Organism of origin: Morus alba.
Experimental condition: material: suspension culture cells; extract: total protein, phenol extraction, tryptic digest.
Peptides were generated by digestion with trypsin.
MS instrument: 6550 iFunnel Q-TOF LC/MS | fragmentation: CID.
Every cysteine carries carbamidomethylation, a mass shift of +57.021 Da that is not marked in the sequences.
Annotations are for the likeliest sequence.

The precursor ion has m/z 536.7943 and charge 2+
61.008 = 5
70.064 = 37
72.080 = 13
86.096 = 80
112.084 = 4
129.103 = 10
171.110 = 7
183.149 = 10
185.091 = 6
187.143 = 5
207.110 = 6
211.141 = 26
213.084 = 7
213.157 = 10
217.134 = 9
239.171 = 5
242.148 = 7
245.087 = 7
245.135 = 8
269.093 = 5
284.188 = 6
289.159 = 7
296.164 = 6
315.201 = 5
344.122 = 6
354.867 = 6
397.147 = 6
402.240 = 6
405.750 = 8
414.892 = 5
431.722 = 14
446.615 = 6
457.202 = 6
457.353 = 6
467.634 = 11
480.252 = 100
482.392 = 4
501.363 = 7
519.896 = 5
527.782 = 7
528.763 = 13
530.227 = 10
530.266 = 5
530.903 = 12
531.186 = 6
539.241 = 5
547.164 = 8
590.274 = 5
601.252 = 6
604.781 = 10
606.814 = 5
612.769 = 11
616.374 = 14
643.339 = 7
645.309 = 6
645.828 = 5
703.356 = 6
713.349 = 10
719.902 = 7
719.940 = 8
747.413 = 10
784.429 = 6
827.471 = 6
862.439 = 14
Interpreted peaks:
289.159  y2
402.240  y3
616.374  y5
747.413  y6
862.439  y7
431.722  y7(2+)
480.252  y8(2+)
211.141  b2
457.202  b4
784.429  b7
183.149  a2
527.782  parent-H2O(2+)
185.091  PD-CO internal
213.084  PD internal
344.122  PDM internal
70.064  P immonium
86.096  L/I immonium
Top hit: IPDMTIINR
Confidence: 99%
Modified residues: none
Mass error: -0.6 ppm
Matched intensity: 52%
Backbone bonds with an ion: 6 of 8
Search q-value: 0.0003
Protein match: UDP-glucuronate decarboxylase (L484_014097, W9RBY6)
Position in protein: 341-349
Order taken from the database: T5-I6, N8-R9